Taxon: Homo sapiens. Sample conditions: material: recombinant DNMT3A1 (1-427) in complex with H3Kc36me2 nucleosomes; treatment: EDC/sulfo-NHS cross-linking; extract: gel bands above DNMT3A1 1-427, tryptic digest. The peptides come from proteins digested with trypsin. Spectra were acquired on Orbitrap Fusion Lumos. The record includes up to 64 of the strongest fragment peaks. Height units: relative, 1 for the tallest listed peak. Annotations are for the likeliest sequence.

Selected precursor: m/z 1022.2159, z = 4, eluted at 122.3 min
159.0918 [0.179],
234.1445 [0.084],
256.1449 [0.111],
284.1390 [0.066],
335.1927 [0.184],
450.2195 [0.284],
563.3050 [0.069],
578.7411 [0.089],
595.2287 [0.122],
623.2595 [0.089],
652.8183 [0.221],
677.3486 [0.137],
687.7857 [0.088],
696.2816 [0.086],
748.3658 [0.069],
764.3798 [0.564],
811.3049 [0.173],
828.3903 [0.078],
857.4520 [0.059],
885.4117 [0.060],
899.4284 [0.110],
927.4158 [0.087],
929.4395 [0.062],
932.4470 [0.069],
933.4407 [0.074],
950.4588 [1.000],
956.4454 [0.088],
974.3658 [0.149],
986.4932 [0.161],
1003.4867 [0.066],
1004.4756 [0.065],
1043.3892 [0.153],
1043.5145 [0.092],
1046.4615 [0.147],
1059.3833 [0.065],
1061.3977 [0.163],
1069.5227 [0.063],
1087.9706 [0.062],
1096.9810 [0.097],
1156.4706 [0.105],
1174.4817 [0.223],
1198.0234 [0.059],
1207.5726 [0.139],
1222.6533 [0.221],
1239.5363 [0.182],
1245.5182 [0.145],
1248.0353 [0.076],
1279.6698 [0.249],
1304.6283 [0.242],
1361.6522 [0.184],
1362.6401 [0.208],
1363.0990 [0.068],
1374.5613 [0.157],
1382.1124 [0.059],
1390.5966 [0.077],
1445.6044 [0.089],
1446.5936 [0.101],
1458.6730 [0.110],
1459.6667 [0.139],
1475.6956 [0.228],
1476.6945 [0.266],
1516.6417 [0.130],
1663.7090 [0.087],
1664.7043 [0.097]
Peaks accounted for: y2+ at 234.1445, y3+ at 335.1927, y4+ at 450.2195, y5+ at 563.3050, y6+ at 677.3486, y7+ at 764.3798, y8+ at 950.4588, y10+ at 1207.5726, y11+ at 1304.6283, y11++ at 652.8183, y12+ at 1361.6522, y13+ at 1475.6956, y26+++ at 956.4454, b25++ at 1363.0990, y8-H2O+ at 932.4470, y8-NH3+ at 933.4407, y9-H2O+ at 1003.4867, y9-NH3+ at 1004.4756, y13-NH3+ at 1458.6730, internal PW-CO at 256.1449, internal PW at 284.1390, y13-NH3+ M+1 at 1459.6667, y13+ M+1 at 1476.6945
Match: HMNADTDYSIAEAAFNK(fo)GETAMTINGPWAWSNIDTSK
Probability correct: 0.20
Competing matches: (fo)-HMNADTDYSIAEAAFNKGETAMTINGPWAWSNIDTSK (0.20)
The doubt is over which residue is modified.
Precursor neutral mass: 4084.834 Da